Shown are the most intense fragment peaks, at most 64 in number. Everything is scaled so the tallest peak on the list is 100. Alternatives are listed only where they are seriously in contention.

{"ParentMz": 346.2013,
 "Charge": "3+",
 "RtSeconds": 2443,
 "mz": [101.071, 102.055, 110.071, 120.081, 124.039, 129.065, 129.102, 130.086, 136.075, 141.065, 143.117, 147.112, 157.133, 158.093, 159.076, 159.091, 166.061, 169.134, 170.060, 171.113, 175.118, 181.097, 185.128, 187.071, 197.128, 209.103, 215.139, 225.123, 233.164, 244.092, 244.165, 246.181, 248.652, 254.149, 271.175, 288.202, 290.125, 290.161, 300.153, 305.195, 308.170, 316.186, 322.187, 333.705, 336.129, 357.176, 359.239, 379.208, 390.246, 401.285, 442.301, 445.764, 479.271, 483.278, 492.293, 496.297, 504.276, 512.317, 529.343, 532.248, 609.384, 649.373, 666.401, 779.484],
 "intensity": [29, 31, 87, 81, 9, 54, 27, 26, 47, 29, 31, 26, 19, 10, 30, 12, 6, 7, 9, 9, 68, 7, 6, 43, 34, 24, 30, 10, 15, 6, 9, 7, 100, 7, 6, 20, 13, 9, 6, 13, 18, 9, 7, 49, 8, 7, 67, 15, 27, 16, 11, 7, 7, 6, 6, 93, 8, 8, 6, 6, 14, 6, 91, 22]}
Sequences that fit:
1. AGEIGIHAIR (secure)
Mods: none
Formula: C45H77N15O13
Mass error: -0.4 ppm
Share of listed intensity explained: 67%
Cleavages seen: 9 of 9
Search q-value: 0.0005
Stretches of unproven order: none
Ions assigned: {"y_4++": 248.652, "y_4": 496.297, "y_6": 666.401, "imm. H": 110.071, "y_1": 175.118, "y_3": 359.239, "b_2": 129.065, "y_6++": 333.705, "int. GE": 187.071, "int. IG-CO": 143.117, "imm. E": 102.055, "int. GE-CO": 159.076, "a_2": 101.071, "y_7++": 390.246, "int. HA": 209.103, "y_7": 779.484, "y_2": 288.202, "int. AI-CO": 157.133, "int. GIH": 308.170, "int. GIHA": 379.208, "y_5": 609.384, "y_5++": 305.195, "y_1-NH3": 158.093, "int. IG": 171.113, "y_8-H2O++": 445.764, "y_4-NH3": 479.271, "int. GEIG": 357.176, "int. IHA": 322.187, "int. GEI": 300.153, "y_9++": 483.278, "y_6-NH3": 649.373, "y_2-NH3": 271.175, "int. AI": 185.128}

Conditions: The digestion used trypsin. Mass spectrometer Q Exactive, fragmentation HCD.